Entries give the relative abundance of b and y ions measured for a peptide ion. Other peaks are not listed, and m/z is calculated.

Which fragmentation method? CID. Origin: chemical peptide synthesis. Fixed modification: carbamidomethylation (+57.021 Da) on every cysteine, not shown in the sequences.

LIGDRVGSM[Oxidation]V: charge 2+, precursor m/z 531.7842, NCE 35
{227.18, 16} (b2)
{265.12, 3} (y2)
{352.15, 3} (y3)
{399.22, 2} (b4)
{409.18, 6} (y4)
{418.70, 5} (y8++)
{473.24, 17} (b9++)
{475.24, 7} (y9++)
{508.24, 8} (y5)
{555.32, 6} (b5)
{654.39, 12} (b6)
{664.34, 4} (y6)
{711.41, 6} (b7)
{779.37, 3} (y7)
{798.45, 4} (b8)
{836.39, 100} (y8)
{945.48, 1} (b9)
{949.48, 2} (y9)

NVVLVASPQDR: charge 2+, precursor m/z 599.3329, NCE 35
{175.12, 4} (y1)
{214.12, 12} (b2)
{290.15, 3} (y2)
{313.19, 41} (b3)
{386.70, 2} (y7++)
{418.20, 2} (y3)
{426.27, 47} (b4)
{443.24, 2} (y8++)
{492.78, 21} (y9++)
{515.26, 68} (y4)
{525.34, 88} (b5)
{542.31, 4} (y10++)
{673.33, 100} (y6)
{683.41, 42} (b7)
{772.39, 55} (y7)
{885.48, 56} (y8)
{908.52, 1} (b9)
{984.55, 34} (y9)
{1023.55, 2} (b10)

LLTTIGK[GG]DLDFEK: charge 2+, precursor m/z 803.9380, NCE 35
{276.16, 3} (y2)
{328.22, 3} (b3)
{383.68, 1} (y6++)
{423.22, 16} (y3)
{429.27, 4} (b4)
{478.77, 2} (b8++)
{533.26, 3} (y8++)
{538.25, 14} (y4)
{542.35, 4} (b5)
{589.81, 13} (y9++)
{640.33, 13} (y10++)
{651.33, 14} (y5)
{690.85, 58} (y11++)
{730.89, 2} (b12++)
{747.40, 33} (y12++)
{766.36, 23} (y6)
{841.51, 8} (b7)
{956.54, 6} (b8)
{1008.50, 16} (y7)
{1065.52, 100} (y8)
{1069.63, 7} (b9)
{1178.61, 19} (y9)
{1184.65, 11} (b10)
{1279.65, 12} (y10)
{1331.72, 4} (b11)
{1380.70, 10} (y11)
{1460.76, 6} (b12)

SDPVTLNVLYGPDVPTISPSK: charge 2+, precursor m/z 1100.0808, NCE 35
{331.20, 13} (y3)
{399.19, 2} (b4)
{418.23, 11} (y4)
{500.24, 4} (b5)
{520.78, 13} (y10++)
{531.31, 8} (y5)
{613.32, 4} (b6)
{632.36, 13} (y6)
{687.37, 2} (y13++)
{727.36, 57} (b7)
{729.41, 100} (y7)
{826.43, 41} (b8)
{828.48, 39} (y8)
{850.47, 20} (y16++)
{900.99, 6} (y17++)
{939.51, 56} (b9)
{943.51, 4} (y9)
{950.52, 4} (y18++)
{999.05, 24} (y19++)
{1040.56, 85} (y10)
{1056.56, 9} (y20++)
{1159.60, 29} (b11)
{1260.65, 96} (y12)
{1371.68, 8} (b13)
{1373.73, 92} (y13)
{1470.75, 74} (b14)
{1472.80, 25} (y14)
{1567.80, 18} (b15)
{1586.84, 20} (y15)
{1699.93, 5} (y16)
{1781.93, 36} (b17)
{1800.97, 6} (y17)
{1868.96, 17} (b18)

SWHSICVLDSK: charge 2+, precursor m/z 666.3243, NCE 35
{234.14, 11} (y2)
{274.12, 5} (b2)
{349.17, 6} (y3)
{386.17, 1} (b6++)
{411.18, 13} (b3)
{462.26, 8} (y4)
{492.24, 3} (b8++)
{498.21, 7} (b4)
{529.77, 100} (y9++)
{549.76, 2} (b9++)
{561.32, 7} (y5)
{593.27, 30} (b10++)
{611.29, 8} (b5)
{622.81, 6} (y10++)
{721.35, 17} (y6)
{771.32, 5} (b6)
{834.44, 15} (y7)
{870.39, 6} (b7)
{921.47, 48} (y8)
{983.48, 8} (b8)
{1058.53, 16} (y9)
{1098.50, 24} (b9)
{1185.54, 15} (b10)

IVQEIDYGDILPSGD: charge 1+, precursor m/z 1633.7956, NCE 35
{583.34, 3} (b5)
{698.37, 2} (b6)
{773.37, 3} (y8)
{861.44, 10} (b7)
{918.46, 4} (b8)
{936.43, 3} (y9)
{1033.48, 20} (b9)
{1051.46, 3} (y10)
{1146.57, 62} (b10)
{1259.65, 100} (b11)
{1356.70, 1} (b12)
{1421.64, 3} (y13)
{1443.74, 5} (b13)
{1500.76, 4} (b14)

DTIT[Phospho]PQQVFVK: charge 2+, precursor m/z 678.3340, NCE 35
{217.08, 6} (b2)
{246.18, 12} (y2)
{330.17, 9} (b3)
{374.72, 9} (y6++)
{393.25, 63} (y3)
{423.25, 4} (y7++)
{492.32, 38} (y4)
{511.18, 16} (b4)
{513.75, 14} (y8++)
{570.30, 81} (y9++)
{608.23, 21} (b5)
{620.38, 56} (y5)
{620.82, 67} (y10++)
{736.29, 10} (b6)
{748.44, 9} (y6)
{845.49, 100} (y7)
{864.35, 10} (b7)
{963.42, 25} (b8)
{1026.50, 60} (y8)
{1110.49, 10} (b9)
{1139.59, 8} (y9)
{1209.56, 20} (b10)

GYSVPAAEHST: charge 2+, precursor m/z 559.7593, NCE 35
{207.10, 1} (y2)
{221.09, 4} (b2)
{308.12, 5} (b3)
{344.16, 7} (y3)
{356.67, 7} (y7++)
{406.20, 2} (y8++)
{407.19, 11} (b4)
{449.72, 2} (y9++)
{473.20, 4} (y4)
{500.23, 8} (b10++)
{504.25, 1} (b5)
{531.25, 3} (y10++)
{544.24, 3} (y5)
{615.27, 2} (y6)
{646.32, 1} (b7)
{712.33, 100} (y7)
{775.36, 2} (b8)
{811.39, 4} (y8)
{898.43, 10} (y9)

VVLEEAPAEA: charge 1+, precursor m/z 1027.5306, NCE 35
{312.23, 1} (b3)
{387.19, 16} (y4)
{441.27, 1} (b4)
{458.22, 10} (y5)
{570.31, 3} (b5)
{587.27, 3} (y6)
{641.35, 60} (b6)
{716.31, 3} (y7)
{738.40, 6} (b7)
{809.44, 16} (b8)
{829.39, 8} (y8)
{928.46, 1} (y9)
{938.48, 100} (b9)

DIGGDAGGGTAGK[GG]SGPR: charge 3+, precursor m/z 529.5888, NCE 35
{229.12, 6} (b2)
{565.29, 3} (y12++)
{622.80, 1} (y13++)
{651.31, 4} (y14++)
{679.82, 100} (y15++)

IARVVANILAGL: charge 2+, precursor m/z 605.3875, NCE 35
{185.13, 1} (b2)
{189.12, 5} (y2)
{260.16, 18} (y3)
{341.23, 4} (b3)
{373.24, 20} (y4)
{419.27, 12} (b8++)
{440.30, 12} (b4)
{475.81, 62} (b9++)
{486.33, 9} (y5)
{511.33, 91} (b10++)
{513.33, 6} (y10++)
{539.37, 100} (b5)
{548.85, 13} (y11++)
{610.40, 4} (b6)
{671.41, 8} (y7)
{724.45, 14} (b7)
{770.48, 3} (y8)
{837.53, 48} (b8)
{869.55, 2} (y9)
{950.61, 100} (b9)
{1021.65, 17} (b10)
{1078.67, 12} (b11)

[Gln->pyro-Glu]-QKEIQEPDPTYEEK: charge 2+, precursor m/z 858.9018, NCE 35
{276.16, 2} (y2)
{369.18, 5} (b3)
{405.20, 2} (y3)
{482.26, 9} (b4)
{568.26, 4} (y4)
{575.27, 4} (b10++)
{610.32, 7} (b5)
{669.31, 1} (y5)
{721.33, 8} (b12++)
{739.36, 24} (b6)
{766.36, 100} (y6)
{836.41, 3} (b7)
{881.39, 3} (y7)
{951.44, 67} (b8)
{978.44, 86} (y8)
{1107.48, 25} (y9)
{1149.54, 2} (b10)
{1235.54, 10} (y10)
{1312.61, 3} (b11)
{1348.63, 6} (y11)
{1441.65, 8} (b12)
{1477.67, 2} (y12)
{1570.69, 4} (b13)